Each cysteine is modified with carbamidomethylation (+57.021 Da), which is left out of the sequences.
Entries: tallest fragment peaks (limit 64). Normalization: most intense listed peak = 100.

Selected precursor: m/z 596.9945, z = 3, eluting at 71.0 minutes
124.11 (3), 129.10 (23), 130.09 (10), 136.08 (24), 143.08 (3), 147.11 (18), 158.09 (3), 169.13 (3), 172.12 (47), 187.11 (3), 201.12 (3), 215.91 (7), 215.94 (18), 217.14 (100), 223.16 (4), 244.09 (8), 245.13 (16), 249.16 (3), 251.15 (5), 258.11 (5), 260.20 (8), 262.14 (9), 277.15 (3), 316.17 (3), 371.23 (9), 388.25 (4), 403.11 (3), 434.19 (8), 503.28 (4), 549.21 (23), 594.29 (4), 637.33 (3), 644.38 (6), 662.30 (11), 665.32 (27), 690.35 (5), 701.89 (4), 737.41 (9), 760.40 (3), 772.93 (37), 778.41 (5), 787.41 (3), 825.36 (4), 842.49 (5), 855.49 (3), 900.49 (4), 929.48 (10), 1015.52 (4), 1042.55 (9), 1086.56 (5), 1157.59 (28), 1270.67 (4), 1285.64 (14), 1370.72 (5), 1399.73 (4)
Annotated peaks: 147.11 is y_1 +K, 260.20 is y_2 +L, 388.25 is y_3 +Q, 503.28 is y_4 +D, 855.49 is y_8, 644.38 is y_11^2 +IYR, 701.89 is y_12^2 +D, 737.41 is y_13^2 +A, 772.93 is y_14^2 +A, 245.13 is b_2 +MI, 316.17 is b_3 +A, 129.10 is y_1-H2O, 130.09 is y_1-NH3, 371.23 is y_3-NH3, 217.14 is a_2, 143.08 is int AA, 244.09 is int DQ, 249.16 is int IY-CO, 258.11 is int AAD, 277.15 is int IY, 136.08 is immonium Y
Top candidate: MIAADIYRPAAIDQLK (confidence 99%)
Modified residues: none
Elemental formula: C80H133N21O23S
Calculated monoisotopic mass: 1787.9604 Da
Precursor error: +0.7 ppm
Cleavages seen: 9 of 15
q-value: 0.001
Source protein: Signal recognition particle protein (ffh, Q54431)
Position in protein: 135-150
Specificity: one end was not made by the enzyme

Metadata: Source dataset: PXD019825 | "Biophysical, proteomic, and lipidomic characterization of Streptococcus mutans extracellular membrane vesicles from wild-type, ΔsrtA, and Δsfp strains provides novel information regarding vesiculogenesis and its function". The analysed material came from Streptococcus mutans serotype C. Sample details: material: cytoplasmic membrane; medium: Terleckyj defined medium; genotype: sfp deletion. Proteins were cut into peptides with trypsin. Instrument for these spectra: Q Exactive HF.